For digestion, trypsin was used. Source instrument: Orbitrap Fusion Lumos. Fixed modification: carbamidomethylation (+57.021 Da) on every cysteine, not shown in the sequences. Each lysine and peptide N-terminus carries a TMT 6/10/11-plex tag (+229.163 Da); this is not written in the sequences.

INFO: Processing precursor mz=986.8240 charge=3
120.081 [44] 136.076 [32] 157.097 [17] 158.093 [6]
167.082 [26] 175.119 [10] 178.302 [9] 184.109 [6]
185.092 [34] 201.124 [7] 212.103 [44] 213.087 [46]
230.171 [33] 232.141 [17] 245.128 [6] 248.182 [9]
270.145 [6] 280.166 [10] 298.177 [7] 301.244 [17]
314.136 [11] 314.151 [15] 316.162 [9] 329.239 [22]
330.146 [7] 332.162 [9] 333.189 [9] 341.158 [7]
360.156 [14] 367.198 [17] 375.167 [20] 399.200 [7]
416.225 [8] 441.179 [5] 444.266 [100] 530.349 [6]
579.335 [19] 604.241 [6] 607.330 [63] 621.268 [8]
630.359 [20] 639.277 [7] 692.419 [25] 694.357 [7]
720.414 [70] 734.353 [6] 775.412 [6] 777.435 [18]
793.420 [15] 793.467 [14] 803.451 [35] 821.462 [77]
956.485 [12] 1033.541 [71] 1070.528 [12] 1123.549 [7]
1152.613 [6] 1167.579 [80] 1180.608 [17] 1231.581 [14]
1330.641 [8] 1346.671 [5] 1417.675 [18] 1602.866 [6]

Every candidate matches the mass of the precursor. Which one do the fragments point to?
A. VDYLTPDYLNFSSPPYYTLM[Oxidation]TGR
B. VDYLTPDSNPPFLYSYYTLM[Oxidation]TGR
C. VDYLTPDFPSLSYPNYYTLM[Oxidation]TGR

Answer: C (VDYLTPDFPSLSYPNYYTLM[Oxidation]TGR). How many b and y ions does each candidate match? 10 for A, 10 for B and 12 for C.

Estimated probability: 99%
Peak labels:
b_2+	444.266
y_10-CH4SO+	1167.579
b_5+	821.462
b_7+	1033.541
b_4+	720.414
b_3+	607.330
int. PD	213.087
immonium F	120.081
int. PN	212.103
b_5-H2O+	803.451
int. PS	185.092
whole tag	230.171
immonium Y	136.076
int. PS-H2O	167.082
a_4+	692.419
b_1+	329.239
int. YPN	375.167
y_6-CH4SO+	630.359
a_3+	579.335
y_12-CH4SO+	1417.675
int. PS-CO	157.097
a_1+	301.244
b_8+	1180.608
y_2+	232.141
y_7-CH4SO+	793.420
int. FPS-H2O	314.151
int. PDF	360.156
y_10+	1231.581
a_5+	793.467
y_9-CH4SO+	1070.528
y_8-CH4SO+	956.485
int. TPD	314.136
int. PSL-H2O	280.166
y_1+	175.119
y_3+	333.189
int. FPS	332.162
y_3-NH3+	316.162
y_11-CH4SO+	1330.641
y_4-CH4SO+	416.225
y_6+	694.357
int. PSL	298.177
int. PNYYT	639.277
int. SL	201.124
a_8+	1152.613
y_1-NH3+	158.093
int. PN-CO	184.109
int. FP	245.128
int. NYY	441.179